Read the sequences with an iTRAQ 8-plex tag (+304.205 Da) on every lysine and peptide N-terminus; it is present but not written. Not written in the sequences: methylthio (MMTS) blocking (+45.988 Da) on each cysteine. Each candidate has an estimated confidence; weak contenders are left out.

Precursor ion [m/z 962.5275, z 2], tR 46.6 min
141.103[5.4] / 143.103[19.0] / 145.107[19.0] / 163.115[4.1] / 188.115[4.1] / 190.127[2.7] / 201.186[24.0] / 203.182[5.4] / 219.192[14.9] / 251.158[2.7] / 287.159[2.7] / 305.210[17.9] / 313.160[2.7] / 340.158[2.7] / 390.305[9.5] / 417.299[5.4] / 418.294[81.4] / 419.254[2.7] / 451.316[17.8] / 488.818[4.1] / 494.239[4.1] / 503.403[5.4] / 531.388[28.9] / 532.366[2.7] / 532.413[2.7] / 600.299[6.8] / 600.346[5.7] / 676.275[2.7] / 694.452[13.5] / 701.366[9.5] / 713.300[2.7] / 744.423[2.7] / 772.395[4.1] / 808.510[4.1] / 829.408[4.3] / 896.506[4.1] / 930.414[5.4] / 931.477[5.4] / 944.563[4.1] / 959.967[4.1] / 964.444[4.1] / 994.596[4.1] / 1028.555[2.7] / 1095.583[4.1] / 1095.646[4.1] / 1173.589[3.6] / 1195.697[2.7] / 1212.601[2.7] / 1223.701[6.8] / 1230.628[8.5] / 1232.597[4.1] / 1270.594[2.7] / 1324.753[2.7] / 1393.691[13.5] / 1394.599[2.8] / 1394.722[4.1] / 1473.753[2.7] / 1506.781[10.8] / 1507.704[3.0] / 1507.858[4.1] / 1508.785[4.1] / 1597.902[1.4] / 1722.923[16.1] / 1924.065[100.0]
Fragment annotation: 1924.065 (parent), 418.294 (b1), 531.388 (b2), 451.316 (y1), 694.452 (b3), 1393.691 (y11), 1506.781 (y12), 390.305 (a1), 701.366 (y3), 1230.628 (y10), 1223.701 (b10), 829.408 (y5), 1095.646 (b8), 772.395 (y4), 808.510 (b5), 994.596 (b7), 1173.589 (y9), 1212.601 (y10-H2O), 1324.753 (b11), 1473.753 (b12)
Sequence: IIYGGSVTGATCK
Confidence: 0.99
Runners-up: none in contention
Molecular formula: C70[13C]14H142N20[15N]2O24S2; Calculated mass: 1923.0419 Da; Error: -0.8 ppm; Share of listed intensity explained: 57%; Cleavages seen: 11 of 12; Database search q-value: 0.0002; From protein: Triosephosphate isomerase (TPI1, P60174); Organism: Homo sapiens; Observed mass: 1923.040 Da

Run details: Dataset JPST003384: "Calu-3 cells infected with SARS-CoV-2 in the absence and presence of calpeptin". The biological source of the sample is Homo sapiens. Recorded for this sample: strain: Calu-3; material: cells. Digestion of the proteins employed trypsin. Data were collected on TripleTOF 5600.